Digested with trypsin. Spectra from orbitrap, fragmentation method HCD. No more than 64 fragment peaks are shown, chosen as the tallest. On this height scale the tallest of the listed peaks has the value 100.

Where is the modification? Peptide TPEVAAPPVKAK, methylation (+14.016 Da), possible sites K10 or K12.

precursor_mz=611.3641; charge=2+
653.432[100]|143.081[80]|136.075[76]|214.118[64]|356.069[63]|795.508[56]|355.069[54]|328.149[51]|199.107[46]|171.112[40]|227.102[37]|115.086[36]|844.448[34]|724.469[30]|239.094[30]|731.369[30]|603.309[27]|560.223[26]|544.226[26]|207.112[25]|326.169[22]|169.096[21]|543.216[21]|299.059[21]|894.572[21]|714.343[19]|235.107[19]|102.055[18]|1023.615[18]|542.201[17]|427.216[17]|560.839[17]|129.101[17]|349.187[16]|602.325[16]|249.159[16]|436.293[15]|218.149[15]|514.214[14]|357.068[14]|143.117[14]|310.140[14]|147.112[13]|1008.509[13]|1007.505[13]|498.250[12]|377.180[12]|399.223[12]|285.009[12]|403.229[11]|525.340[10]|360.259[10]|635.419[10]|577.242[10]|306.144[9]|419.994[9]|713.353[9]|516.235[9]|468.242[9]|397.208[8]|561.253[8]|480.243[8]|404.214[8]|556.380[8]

When tested against y1 at 147.112 and y2 at 218.149, the placement at K10 holds and the placement at K12 does not. Assigned site K10: TPEVAAPPVK[Methyl]AK.

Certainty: 90%
Annotated peaks: 653.432 = y6, 795.508 = y8, 328.149 = b3, 199.107 = b2, 171.112 = a2, 844.448 = b9-H2O, 724.469 = y7, 326.169 = internal-PEV, 894.572 = y9, 102.055 = Imm-E, 1023.615 = y10, 427.216 = b4, 560.839 = y11++, 129.101 = y1-H2O, 436.293 = internal-PPVK[Methyl], 218.149 = y2, 310.140 = b3-H2O, 147.112 = y1, 498.250 = b5, 399.223 = a4, 360.259 = y3, 468.242 = internal-PEVAA, 397.208 = internal-PEVA, 480.243 = b5-H2O, 556.380 = y5